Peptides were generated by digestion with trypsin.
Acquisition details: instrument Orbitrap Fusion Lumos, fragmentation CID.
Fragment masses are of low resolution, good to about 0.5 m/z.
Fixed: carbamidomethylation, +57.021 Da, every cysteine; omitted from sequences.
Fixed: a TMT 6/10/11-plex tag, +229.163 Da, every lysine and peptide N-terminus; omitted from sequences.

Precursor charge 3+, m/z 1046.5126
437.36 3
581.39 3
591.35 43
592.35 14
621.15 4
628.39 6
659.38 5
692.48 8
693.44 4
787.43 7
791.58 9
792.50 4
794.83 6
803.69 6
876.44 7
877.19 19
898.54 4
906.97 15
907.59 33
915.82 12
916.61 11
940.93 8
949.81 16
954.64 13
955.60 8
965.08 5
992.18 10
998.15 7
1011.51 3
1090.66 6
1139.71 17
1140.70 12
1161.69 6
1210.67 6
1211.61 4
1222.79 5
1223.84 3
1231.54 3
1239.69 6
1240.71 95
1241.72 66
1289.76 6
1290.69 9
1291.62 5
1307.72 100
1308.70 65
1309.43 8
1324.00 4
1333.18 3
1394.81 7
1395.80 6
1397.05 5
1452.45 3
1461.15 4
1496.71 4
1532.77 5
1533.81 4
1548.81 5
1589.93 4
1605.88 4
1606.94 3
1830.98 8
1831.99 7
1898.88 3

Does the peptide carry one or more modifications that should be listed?
None.

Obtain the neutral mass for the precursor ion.
3136.516 Da, the result of (m/z minus 1.00728) times 3.

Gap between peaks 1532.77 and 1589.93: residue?
Measured gap 57.16 versus residue mass 57.02: a match to glycine (G).

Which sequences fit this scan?
QQAAYYGQTPGPGGPQPPPTQQGQQQAQ (confidence 99%)

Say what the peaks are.
628.39: b4; 659.38: y6; 787.43: y7; 791.58: b5; 792.50: b5 iso1; 803.69: b14^2; 898.54: y8-NH3; 906.97: b16-H2O^2; 915.82: b16^2; 954.64: b6; 1011.51: b7; 1139.71: b8; 1140.70: b8 iso1; 1210.67: y11; 1211.61: y11 iso1; 1222.79: b9-H2O; 1223.84: b9-H2O iso1; 1240.71: b9; 1241.72: b9 iso1; 1289.76: y12-H2O; 1290.69: y12-NH3; 1291.62: y12-NH3 iso1; 1307.72: y12; 1308.70: y12 iso1; 1394.81: b11; 1395.80: b11 iso1; 1532.77: y14; 1533.81: y14 iso1; 1548.81: b13; 1589.93: y15; 1605.88: b14; 1606.94: b14 iso1; 1830.98: b16; 1831.99: b16 iso1

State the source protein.
Far upstream element-binding protein 2 (KHSRP, Q92945), residues 684 to 711.

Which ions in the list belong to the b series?
b4, b5, b6, b7, b8, b9, b11, b13, b14 and b16.

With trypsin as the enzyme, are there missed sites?
The peptide contains none.

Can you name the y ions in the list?
y6, y7, y11, y12, y14 and y15.